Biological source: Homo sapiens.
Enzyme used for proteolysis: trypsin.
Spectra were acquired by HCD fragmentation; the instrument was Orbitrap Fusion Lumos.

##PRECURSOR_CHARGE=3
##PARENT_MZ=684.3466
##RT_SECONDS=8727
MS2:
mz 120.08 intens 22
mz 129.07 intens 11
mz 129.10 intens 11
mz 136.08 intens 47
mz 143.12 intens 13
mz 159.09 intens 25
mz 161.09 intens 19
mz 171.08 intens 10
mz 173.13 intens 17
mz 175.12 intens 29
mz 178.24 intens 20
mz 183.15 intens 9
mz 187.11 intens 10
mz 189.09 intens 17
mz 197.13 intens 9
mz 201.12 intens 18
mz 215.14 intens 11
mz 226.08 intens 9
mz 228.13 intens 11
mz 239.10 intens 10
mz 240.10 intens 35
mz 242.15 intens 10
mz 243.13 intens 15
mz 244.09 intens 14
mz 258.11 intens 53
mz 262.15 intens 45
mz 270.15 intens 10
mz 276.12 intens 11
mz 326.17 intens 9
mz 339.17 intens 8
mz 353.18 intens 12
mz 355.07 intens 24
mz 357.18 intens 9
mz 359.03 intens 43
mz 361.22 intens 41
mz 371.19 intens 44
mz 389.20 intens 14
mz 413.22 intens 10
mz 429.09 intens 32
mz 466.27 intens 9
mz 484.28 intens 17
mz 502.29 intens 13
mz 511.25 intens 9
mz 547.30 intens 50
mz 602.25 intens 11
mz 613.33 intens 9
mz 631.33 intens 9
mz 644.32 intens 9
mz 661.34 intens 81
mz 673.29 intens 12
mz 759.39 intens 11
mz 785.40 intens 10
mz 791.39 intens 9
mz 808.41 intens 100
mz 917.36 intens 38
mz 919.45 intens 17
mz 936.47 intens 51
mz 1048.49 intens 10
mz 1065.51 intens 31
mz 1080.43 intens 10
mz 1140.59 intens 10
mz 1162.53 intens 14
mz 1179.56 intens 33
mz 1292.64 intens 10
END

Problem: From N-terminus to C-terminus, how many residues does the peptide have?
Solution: 17 residues in total.

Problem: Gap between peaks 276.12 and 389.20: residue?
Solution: That is a gap of 113.08, so it matches leucine or isoleucine (L/I) (residue mass 113.08).

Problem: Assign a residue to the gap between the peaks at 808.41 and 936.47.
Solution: The gap equals 128.06 and corresponds to glutamine (Q), which has a residue mass of 128.06.

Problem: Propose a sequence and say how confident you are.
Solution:
* TSSLLEQLNEQFNWVSR (0.99)

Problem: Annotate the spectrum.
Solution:
immonium F 120.08
immonium W 159.09
a2 161.09
b2-H2O 171.08
int(SL-CO) 173.13
y1 175.12
int(VS) 187.11
b2 189.09
int(SL) 201.12
int(LE-CO) 215.14
int(NE-H2O) 226.08
int(LN) 228.13
int(QL) 242.15
int(LE) 243.13
int(NE) 244.09
b3-H2O 258.11
y2 262.15
b3 276.12
int(LNE-H2O) 339.17
int(LNE) 357.18
y3 361.22
b4-H2O 371.19
b4 389.20
b5-H2O 484.28
b5 502.29
y4 547.30
b6-H2O 613.33
b6 631.33
y5-NH3 644.32
y5 661.34
b7 759.39
y6-NH3 791.39
y6 808.41
y7-NH3 919.45
y7 936.47
y8-NH3 1048.49
y8 1065.51
y9-NH3 1162.53
y9 1179.56
y10 1292.64

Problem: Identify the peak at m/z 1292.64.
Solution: You are looking at y10 at m/z 1292.64, which corresponds to the last 10 residues (LNEQFNWVSR), charge 1+.